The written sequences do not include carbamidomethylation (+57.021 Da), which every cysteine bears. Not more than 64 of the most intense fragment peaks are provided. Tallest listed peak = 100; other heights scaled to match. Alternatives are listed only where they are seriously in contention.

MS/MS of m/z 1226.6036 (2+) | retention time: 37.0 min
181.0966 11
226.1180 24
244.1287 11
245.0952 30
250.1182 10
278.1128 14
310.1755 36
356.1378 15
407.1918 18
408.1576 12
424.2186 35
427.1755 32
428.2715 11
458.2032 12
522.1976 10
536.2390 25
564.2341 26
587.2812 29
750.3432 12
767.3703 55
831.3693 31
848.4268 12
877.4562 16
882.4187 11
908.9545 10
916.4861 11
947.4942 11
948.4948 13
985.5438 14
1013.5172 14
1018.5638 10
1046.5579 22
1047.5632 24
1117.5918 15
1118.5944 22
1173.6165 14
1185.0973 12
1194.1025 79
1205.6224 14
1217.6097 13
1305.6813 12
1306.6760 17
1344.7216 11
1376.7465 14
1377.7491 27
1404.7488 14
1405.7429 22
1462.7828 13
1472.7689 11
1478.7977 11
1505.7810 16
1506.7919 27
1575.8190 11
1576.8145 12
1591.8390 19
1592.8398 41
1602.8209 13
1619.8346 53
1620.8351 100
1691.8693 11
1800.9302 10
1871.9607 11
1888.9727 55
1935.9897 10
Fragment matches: 356.14 [b(3)], 427.18 [b(4)], 536.24 [a(5)], 564.23 [b(5)], 916.49 [y(9)], 1013.52 [y(19)++], 1173.62 [y(11)], 1472.77 [y(14)], 1871.96 [y(18)-NH3], 1888.97 [y(18)]
Rank 1: MSHAHPTFAEAVKEAALAATENR (90%)
Formula: C105H166N32O34S
Calculated monoisotopic mass: 2451.1965 Da
Error: -1.6 ppm
Matched intensity: 16%
Bond coverage: 6 of 22
Protein: Dihydrolipoyl dehydrogenase (Fjoh_2133, A5FI10)
Location: 441-463
Neutral mass: 2451.193 Da
Apparently also in the isolation window: GSVLYDGRVVASTVTNPM[Oxidation]YNYK, 2+, precursor 1225.60. Ions: 244.13 [b(3)], 310.18 [y(2)], 424.22 [y(3)], 587.28 [y(4)], 831.37 [y(6)], 848.43 [b(8)], 947.49 [b(9)], 1046.56 [b(10)], 1117.59 [b(11)], 1305.68 [b(13)], 1404.75 [b(14)], 1619.83 [b(16)]

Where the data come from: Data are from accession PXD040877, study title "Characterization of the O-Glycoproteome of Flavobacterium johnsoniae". Sample species: Flavobacterium johnsoniae UW101. The digest was prepared with trypsin. The measurements were made on Orbitrap Fusion Lumos.